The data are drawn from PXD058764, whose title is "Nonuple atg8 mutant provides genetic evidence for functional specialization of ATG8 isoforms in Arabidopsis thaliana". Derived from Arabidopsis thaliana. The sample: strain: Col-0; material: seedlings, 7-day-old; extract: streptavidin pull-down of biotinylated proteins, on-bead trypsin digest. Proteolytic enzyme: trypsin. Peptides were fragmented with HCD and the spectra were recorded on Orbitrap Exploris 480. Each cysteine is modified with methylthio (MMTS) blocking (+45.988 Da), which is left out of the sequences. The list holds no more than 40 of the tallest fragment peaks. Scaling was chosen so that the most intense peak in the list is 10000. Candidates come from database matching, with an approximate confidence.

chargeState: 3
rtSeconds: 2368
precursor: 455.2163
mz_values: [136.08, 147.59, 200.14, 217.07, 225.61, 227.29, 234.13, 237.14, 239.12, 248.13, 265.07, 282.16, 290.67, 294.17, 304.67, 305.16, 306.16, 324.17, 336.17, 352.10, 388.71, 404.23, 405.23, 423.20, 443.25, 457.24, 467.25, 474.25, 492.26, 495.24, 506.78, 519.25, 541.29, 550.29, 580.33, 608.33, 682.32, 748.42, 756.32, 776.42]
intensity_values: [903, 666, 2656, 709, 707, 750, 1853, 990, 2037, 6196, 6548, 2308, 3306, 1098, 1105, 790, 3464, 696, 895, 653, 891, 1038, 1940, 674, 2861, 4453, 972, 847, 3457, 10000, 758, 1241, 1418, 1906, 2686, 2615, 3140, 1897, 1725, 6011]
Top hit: RHSNIPAHVSPC
Conf.: 0.99
Calculated monoisotopic mass: 1362.6285 Da | Bonds covered: 7 of 11 | Precursor neutral mass: 1362.627 Da | Order taken from the database: R1-H2, S3-N4, P6-A7, P11-C12
Annotation: y2 (265.07), y3 (352.10), y7 (756.32), b2 (294.17), b2²⁺ (147.59), b4 (495.24), b4²⁺ (248.13), b5 (608.33), b5²⁺ (304.67), b7 (776.42), b7²⁺ (388.71), b8²⁺ (457.24), b9²⁺ (506.78), b10²⁺ (550.29), b4-H2O²⁺ (239.12), b10-H2O²⁺ (541.29), a4 (467.25), a5 (580.33), a7 (748.42), HV internal (237.14), PAH internal (306.16), HVS internal (324.17), PAHV internal (405.23), PAHVS internal (492.26)